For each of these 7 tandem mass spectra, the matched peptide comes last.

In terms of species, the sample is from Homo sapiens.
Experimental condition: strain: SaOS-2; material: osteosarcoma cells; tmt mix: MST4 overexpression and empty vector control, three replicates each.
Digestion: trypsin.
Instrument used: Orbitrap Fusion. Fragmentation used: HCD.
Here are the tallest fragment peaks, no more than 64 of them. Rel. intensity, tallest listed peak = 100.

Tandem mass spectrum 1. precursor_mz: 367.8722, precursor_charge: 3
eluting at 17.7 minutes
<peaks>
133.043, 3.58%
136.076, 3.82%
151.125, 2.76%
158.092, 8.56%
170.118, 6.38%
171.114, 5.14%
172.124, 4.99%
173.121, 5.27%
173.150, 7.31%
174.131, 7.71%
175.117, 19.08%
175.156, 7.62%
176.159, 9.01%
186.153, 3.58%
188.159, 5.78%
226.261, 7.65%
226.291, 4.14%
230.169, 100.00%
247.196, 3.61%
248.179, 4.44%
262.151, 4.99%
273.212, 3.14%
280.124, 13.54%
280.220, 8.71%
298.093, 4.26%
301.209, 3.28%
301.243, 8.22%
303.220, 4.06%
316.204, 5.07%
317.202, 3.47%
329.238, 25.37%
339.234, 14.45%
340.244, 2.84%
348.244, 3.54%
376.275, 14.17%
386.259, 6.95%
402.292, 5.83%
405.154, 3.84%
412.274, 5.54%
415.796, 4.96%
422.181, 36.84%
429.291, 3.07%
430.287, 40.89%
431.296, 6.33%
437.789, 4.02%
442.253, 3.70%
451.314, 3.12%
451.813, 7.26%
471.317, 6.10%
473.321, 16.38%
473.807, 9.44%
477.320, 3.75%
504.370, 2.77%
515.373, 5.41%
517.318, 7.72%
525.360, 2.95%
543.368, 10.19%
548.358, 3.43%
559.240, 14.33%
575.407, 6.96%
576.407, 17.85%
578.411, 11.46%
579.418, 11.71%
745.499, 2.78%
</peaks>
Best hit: (tmt)-VTLHC(cam)SR - secure
Theoretical neutral mass: 1100.5964 Da
Mass error: -1.4 ppm
Intensity explained: 51%
Protein: Ribonucleases P/MRP protein subunit POP1 (POP1, Q99575)
Protein positions: 955-961
Matched peaks:
230.169	whole tag
430.287	b2
422.181	y3
329.238	b1
175.117	y1
559.240	y4
280.124	y4++
543.368	b3
158.092	y1-NH3
301.243	a1
402.292	a2
412.274	b2-H2O
515.373	a3
262.151	y2
405.154	y3-NH3
133.043	immonium C(cam)
525.360	b3-H2O

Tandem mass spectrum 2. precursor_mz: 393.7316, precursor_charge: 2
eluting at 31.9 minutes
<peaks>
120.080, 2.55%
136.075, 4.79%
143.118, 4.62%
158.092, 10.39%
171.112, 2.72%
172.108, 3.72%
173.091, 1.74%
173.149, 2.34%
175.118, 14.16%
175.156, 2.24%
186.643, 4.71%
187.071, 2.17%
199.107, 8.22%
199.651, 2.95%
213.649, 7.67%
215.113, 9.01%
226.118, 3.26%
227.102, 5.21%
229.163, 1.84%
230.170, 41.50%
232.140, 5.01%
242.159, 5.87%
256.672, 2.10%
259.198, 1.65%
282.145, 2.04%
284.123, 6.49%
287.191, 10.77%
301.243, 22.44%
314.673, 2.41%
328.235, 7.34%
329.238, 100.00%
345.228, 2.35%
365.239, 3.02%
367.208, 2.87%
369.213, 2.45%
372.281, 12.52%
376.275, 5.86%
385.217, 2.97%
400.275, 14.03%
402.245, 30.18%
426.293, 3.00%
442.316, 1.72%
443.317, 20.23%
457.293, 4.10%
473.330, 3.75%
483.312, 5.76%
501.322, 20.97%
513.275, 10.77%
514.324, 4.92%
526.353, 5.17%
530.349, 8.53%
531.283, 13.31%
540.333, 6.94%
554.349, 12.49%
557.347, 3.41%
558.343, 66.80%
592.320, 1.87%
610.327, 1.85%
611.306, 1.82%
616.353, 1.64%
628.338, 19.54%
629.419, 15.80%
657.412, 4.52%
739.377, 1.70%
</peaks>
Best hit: (ac)-SGVRAVR - probable
Theoretical neutral mass: 785.4508 Da
Mass error: -2.7 ppm
Intensity explained: 12%
Protein: Mediator of RNA polymerase II transcription subunit 17 (MED17, Q9NVC6)
Protein positions: 2-8
Matched peaks:
501.322	y4
175.118	y1
513.275	b5
158.092	y1-NH3
483.312	y4-H2O
657.412	y6
385.217	prec-NH3++
187.071	b2

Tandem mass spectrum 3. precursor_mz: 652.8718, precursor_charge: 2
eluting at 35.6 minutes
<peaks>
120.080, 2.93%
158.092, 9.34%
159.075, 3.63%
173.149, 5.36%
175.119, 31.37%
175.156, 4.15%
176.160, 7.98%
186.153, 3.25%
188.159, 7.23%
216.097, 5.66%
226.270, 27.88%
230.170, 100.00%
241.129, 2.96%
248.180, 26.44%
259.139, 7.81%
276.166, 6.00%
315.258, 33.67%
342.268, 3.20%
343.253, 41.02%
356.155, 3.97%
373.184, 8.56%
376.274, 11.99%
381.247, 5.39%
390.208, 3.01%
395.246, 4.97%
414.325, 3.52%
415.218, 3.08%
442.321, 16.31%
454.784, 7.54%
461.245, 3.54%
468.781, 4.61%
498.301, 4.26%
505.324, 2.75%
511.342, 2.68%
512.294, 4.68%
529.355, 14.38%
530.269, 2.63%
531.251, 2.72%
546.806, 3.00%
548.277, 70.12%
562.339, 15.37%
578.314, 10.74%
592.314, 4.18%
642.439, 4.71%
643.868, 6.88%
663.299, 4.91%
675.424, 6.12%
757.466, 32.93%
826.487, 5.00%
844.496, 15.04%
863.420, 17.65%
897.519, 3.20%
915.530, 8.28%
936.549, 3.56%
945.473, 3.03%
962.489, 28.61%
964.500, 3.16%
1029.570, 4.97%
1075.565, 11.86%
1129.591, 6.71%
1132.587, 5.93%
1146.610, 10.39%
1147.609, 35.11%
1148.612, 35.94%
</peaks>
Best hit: (tmt)-IVSLDSANTR - secure
Theoretical neutral mass: 1303.7299 Da
Mass error: -0.6 ppm
Intensity explained: 63%
Protein: Ras GTPase-activating protein nGAP (RASAL2, Q9UJF2)
Protein positions: 1089-1098
Matched peaks:
230.170	whole tag
548.277	y5
343.253	b1
315.258	a1
757.466	b5
175.119	y1
962.489	y9
863.420	y8
442.321	b2
844.496	b6
529.355	b3
158.092	y1-NH3
373.184	y3-NH3
915.530	b7
259.139	y2-NH3
643.868	prec-H2O++
276.166	y2
216.097	NT internal
826.487	b6-H2O
1029.570	b8
663.299	y6
642.439	b4
159.075	SA internal
461.245	y4
414.325	a2
897.519	b7-H2O
415.218	VSLD internal
390.208	y3
531.251	y5-NH3
511.342	b3-H2O
530.269	y5-H2O

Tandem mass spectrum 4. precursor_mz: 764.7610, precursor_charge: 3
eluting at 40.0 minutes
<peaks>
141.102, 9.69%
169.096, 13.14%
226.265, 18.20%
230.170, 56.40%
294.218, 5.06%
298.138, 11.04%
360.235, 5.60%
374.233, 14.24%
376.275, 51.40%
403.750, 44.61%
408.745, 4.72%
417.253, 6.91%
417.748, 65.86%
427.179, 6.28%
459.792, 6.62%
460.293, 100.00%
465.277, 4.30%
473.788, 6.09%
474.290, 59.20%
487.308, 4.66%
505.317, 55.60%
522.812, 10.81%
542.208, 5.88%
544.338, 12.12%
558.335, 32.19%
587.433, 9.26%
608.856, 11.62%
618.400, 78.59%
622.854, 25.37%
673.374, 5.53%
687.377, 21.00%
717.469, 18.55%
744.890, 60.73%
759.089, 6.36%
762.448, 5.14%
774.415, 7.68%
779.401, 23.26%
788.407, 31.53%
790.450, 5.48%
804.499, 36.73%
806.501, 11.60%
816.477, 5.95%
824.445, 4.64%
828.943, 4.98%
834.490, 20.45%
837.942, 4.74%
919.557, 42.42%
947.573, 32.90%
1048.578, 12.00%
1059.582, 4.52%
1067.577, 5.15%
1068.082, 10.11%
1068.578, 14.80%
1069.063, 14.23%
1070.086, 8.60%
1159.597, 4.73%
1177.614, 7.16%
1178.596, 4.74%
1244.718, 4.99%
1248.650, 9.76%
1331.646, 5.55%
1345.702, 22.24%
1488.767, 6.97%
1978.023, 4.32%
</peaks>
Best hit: (tmt)-K(tmt)C(cam)SLPAEEDSVLEK(tmt) - secure
Theoretical neutral mass: 2291.2651 Da
Mass error: -1.7 ppm
Intensity explained: 70%
Protein: Microtubule-associated protein 4 (MAP4, P27816)
Protein positions: 634-647
Matched peaks:
618.400	y3
417.748	b3++
744.890	b9++
474.290	b4++
230.170	whole tag
505.317	y2
376.275	y1
804.499	y5
947.573	b4
558.335	b6++
788.407	b10++
622.854	b7++
779.401	b10-H2O++
1345.702	y10
687.377	b8++
834.490	b3
717.469	y4
374.233	b2++
169.096	PA internal
1048.578	y7
806.501	a3
298.138	PAE internal
522.812	b5++
1248.650	y9
141.102	PA-CO internal
587.433	b1
1177.614	y8
1488.767	b9
759.089	prec-NH3+++
427.179	PAEE internal
816.477	b3-H2O
542.208	PAEED internal
294.218	b1++
828.943	b11-H2O++
837.942	b11++
1159.597	y8-H2O
408.745	b3-H2O++
487.308	y2-H2O

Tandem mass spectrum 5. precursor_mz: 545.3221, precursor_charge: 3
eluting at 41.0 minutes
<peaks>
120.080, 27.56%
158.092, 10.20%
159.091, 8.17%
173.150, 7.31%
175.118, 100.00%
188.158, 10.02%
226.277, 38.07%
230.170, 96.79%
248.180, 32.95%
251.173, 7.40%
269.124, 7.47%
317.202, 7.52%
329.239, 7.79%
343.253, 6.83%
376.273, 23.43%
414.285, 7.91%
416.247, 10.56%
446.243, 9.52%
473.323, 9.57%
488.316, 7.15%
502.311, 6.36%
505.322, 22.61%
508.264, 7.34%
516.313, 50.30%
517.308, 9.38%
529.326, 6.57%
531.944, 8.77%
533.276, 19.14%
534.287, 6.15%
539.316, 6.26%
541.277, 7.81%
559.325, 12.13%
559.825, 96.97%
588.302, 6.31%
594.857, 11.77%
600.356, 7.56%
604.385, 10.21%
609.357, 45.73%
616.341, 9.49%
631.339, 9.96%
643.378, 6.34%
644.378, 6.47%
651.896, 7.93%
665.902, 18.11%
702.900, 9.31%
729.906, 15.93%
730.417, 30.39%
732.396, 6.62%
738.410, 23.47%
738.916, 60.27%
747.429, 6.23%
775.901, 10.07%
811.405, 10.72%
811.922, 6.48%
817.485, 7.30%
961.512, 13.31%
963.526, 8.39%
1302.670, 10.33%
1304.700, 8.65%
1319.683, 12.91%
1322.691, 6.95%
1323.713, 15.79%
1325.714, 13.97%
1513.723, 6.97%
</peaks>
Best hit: (tmt)-SESLK(tmt)DVLER - secure
Theoretical neutral mass: 1632.9452 Da
Mass error: -0.5 ppm
Intensity explained: 47%
Protein: Bisphosphoglycerate mutase (BPGM, P07738)
Protein positions: 155-164
Matched peaks:
175.118	y1
559.825	b6++
230.170	whole tag
516.313	y4
609.357	b7++
730.417	b9++
533.276	b3
665.902	b8++
594.857	y8++
158.092	y1-NH3
631.339	y5
446.243	b2
600.356	b7-H2O++
317.202	b1
502.311	b5++
539.316	prec-H2O+++

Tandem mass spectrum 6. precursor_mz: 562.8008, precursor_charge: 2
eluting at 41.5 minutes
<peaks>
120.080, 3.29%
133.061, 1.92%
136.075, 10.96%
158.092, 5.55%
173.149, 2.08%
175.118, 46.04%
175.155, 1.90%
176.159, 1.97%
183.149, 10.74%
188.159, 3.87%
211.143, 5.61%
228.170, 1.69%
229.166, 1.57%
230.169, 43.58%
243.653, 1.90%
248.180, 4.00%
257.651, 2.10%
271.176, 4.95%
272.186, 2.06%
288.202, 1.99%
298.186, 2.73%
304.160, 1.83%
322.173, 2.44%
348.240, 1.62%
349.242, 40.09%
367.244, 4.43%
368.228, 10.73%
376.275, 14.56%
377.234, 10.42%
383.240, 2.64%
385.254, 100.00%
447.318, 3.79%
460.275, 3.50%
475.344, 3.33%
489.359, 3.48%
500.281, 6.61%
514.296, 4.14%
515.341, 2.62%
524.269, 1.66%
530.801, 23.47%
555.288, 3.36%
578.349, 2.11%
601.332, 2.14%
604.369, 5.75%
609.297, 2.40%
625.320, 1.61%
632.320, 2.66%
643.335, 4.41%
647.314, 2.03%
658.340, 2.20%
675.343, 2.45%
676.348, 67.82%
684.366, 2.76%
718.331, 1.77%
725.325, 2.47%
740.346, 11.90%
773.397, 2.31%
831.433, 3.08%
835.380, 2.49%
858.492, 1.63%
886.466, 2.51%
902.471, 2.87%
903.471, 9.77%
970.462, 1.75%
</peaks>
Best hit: (tmt)-FM(ox)TDPIR - secure
Theoretical neutral mass: 1123.5899 Da
Mass error: -2.5 ppm
Intensity explained: 75%
Protein: Eukaryotic initiation factor 4A-III (EIF4A3, P38919)
Protein positions: 232-238
Matched peaks:
385.254	y3
676.348	b4-CH4SO
175.118	y1
230.169	whole tag
349.242	a1
530.801	prec-CH4SO++
740.346	b4
183.149	PI-CO internal
368.228	y3-NH3
377.234	b1
500.281	y4
211.143	PI internal
158.092	y1-NH3
271.176	y2-NH3
367.244	y3-H2O
460.275	b2-CH4SO
120.080	immonium F
684.366	y6-CH4SO
773.397	b5-CH4SO
601.332	y5
288.202	y2
524.269	b2
625.320	b3

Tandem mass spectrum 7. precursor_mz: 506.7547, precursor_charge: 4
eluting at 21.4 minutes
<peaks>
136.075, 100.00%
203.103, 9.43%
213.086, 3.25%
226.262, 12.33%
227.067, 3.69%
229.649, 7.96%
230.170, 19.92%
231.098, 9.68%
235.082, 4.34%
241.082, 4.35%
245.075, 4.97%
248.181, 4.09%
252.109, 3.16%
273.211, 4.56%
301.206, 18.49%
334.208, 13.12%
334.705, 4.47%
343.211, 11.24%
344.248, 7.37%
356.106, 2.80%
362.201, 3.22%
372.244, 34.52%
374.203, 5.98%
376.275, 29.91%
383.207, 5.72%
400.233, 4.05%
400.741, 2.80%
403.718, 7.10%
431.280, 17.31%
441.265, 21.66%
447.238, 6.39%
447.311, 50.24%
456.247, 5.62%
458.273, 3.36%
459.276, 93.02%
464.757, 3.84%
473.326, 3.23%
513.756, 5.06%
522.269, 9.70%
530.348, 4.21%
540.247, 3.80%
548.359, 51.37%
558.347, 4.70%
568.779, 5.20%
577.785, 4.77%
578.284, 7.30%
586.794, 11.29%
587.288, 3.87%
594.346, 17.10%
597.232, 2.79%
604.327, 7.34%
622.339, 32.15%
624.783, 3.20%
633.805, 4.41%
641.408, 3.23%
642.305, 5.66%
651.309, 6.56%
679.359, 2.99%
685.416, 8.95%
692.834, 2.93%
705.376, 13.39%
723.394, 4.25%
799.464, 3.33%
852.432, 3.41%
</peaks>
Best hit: (tmt)-AASYTEEDENHTAK(tmt) - secure
Theoretical neutral mass: 2022.9900 Da
Mass error: -0.2 ppm
Intensity explained: 86%
Protein: Desmoglein-2 (DSG2, Q14126)
Protein positions: 780-793
Matched peaks:
136.075	immonium Y
459.276	b3
548.359	y3
447.311	y2
372.244	b2
622.339	b4
376.275	y1
441.265	b3-H2O
230.170	whole tag
301.206	b1
431.280	a3
594.346	a4
705.376	b5-H2O
334.208	y4-H2O++
586.794	y8++
343.211	y4++
522.269	y7++
231.098	TE internal
203.103	TE-CO internal
685.416	y4
344.248	a2
604.327	b4-H2O
578.284	y8-NH3++
651.309	y9++
642.305	y9-H2O++
456.247	y6-NH3++
513.756	y7-NH3++
245.075	ED internal
577.785	y8-H2O++
273.211	a1
334.705	y4-NH3++
723.394	b5
530.348	y3-H2O
400.233	y5++
464.757	y6++
227.067	ED-H2O internal
852.432	b6
799.464	y5
213.086	TE-H2O internal
252.109	NH internal
692.834	y10-H2O++